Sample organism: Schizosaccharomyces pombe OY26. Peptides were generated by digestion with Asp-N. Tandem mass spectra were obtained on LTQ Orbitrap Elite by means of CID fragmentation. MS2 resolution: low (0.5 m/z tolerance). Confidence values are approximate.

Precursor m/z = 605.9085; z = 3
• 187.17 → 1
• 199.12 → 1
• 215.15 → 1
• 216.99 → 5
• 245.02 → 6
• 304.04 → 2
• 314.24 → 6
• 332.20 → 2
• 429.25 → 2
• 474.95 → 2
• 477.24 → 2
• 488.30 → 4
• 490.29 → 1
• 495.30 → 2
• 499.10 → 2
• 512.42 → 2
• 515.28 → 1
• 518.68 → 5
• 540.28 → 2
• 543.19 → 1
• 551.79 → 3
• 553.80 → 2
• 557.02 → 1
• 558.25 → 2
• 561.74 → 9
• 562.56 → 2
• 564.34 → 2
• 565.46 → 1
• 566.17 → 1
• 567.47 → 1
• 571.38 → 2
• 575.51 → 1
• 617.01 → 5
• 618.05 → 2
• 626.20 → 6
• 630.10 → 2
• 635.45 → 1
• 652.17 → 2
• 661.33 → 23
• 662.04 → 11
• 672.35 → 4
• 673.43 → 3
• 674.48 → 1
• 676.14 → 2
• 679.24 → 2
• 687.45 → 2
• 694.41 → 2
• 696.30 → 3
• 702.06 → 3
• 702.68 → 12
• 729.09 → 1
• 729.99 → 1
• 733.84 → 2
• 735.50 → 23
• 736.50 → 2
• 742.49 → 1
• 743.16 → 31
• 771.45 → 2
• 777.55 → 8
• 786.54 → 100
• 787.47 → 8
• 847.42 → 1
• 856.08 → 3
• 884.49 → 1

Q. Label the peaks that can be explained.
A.
- 558.25: y5
- 488.30: y8++ +C(cam)KE
- 561.74: y9++ +F
- 661.33: y11++ +AQ
- 743.16: y12++ +Y
- 786.54: y13++ +S
- 245.02: b2 +DE
- 332.20: b3 +S
- 777.55: y13-H2O++
- 477.24: b4-H2O
- 216.99: a2

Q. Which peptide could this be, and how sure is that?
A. DESYAQFC(cam)KEEDASH
Match confidence: 99%

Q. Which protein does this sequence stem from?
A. Putative glycine cleavage system H protein, mitochondrial (gcv3, Q9HDV9), residues 155 to 169.